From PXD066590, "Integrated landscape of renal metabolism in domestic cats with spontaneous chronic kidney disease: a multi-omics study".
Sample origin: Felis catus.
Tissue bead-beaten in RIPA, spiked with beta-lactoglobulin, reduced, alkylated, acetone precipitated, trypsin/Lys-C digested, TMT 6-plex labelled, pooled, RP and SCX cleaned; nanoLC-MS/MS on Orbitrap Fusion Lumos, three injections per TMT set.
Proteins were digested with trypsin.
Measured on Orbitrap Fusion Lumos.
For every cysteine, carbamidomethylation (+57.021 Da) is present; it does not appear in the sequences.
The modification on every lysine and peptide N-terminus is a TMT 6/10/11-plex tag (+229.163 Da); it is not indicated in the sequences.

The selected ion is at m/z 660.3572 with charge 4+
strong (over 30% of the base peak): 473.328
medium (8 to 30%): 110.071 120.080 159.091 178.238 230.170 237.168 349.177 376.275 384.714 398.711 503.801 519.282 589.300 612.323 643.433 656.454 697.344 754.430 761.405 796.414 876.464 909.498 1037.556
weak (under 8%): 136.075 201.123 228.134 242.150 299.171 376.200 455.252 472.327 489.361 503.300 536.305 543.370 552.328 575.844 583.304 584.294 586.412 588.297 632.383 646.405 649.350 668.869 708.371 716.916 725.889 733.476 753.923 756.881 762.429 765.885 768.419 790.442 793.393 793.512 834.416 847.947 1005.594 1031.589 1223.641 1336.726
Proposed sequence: HTDNVIQWLNAMDDIGLPK
Confidence: confident, 99%
Formula: C112[13C]8H190N28[15N]2O34S
Calculated mass: 2637.3991 Da
Precursor error: +0.2 ppm
Share of listed intensity explained: 64%
Bond coverage: 13 of 18
Source protein: IQ motif containing GTPase activating protein 1 (IQGAP1, A0ABI7Y4J9)
Neutral mass: 2637.400 Da
Fragment matches:
376.28 y1
473.33 y2
237.17 y2++
586.41 y3
643.43 y4
583.30 b3
697.34 b4
349.18 b4++
796.41 b5
398.71 b5++
909.50 b6
455.25 b6++
1037.56 b7
519.28 b7++
1223.64 b8
612.32 b8++
1336.73 b9
668.87 b9++
725.89 b10++
761.41 b11++
768.42 a5
228.13 internal LN
242.15 internal IQ
299.17 internal LNA
110.07 imm. H
159.09 imm. W
230.17 cleaved tag